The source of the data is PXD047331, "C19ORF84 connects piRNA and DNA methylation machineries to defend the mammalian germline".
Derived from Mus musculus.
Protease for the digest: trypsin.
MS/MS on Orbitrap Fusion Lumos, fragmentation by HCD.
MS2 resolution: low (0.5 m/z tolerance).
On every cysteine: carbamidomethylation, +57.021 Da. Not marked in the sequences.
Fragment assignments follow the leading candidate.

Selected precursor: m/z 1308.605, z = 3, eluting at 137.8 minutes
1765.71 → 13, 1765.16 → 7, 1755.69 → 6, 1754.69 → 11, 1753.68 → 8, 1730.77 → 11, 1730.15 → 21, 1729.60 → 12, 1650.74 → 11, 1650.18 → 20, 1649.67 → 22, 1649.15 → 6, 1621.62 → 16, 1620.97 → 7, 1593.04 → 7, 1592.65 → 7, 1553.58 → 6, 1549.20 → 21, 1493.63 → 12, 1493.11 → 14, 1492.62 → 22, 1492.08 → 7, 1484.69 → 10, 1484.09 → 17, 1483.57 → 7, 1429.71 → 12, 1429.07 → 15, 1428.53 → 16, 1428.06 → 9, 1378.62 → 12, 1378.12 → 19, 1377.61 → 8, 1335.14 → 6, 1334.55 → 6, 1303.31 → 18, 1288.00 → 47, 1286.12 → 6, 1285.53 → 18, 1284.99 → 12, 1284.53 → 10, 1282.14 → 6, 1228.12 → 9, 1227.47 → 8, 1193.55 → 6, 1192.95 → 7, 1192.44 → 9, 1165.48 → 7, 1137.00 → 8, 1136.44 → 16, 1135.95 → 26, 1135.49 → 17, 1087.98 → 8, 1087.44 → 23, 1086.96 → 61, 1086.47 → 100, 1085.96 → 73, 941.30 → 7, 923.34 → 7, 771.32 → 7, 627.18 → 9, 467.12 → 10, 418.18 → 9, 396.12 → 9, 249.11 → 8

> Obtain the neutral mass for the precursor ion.
Computed: 3922.793 Da. Method: (m/z − 1.00728) × 3.

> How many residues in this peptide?
Residue count: 36.

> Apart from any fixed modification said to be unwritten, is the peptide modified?
Yes, list oxidation on M2 and oxidation on M3.

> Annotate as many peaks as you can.
418.18 y4+
1165.48 y10+
1086.47 y19++
1135.95 y20++
1192.44 y21++
1227.47 y22++
1284.99 y23++
1334.55 y24++
1378.12 y25++
1428.53 y26++
1492.62 y27++
1549.20 y28++
1592.65 y29++
1620.97 y30++
1649.67 y31++
1729.60 y32++
1765.16 y33++
249.11 b2+
396.12 b3+
467.12 b4+
627.18 b5+
941.30 b9+
771.32 b15++
923.34 b9-H2O+

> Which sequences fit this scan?
TM(+15.99)M(+15.99)ACGGSIQTSVNALVPDVLGHCQVFEETQIGGER [near certain, 99%]

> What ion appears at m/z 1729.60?
The ion y32++ gives the peak at m/z 1729.60; it corresponds to the last 32 residues (CGGSIQTSVNALVPDVLGHCQVFEETQIGGER), charge 2+.

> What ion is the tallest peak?
The annotation at m/z 1086.47 is y19++, which stands for the last 19 residues (PDVLGHCQVFEETQIGGER), charge 2+.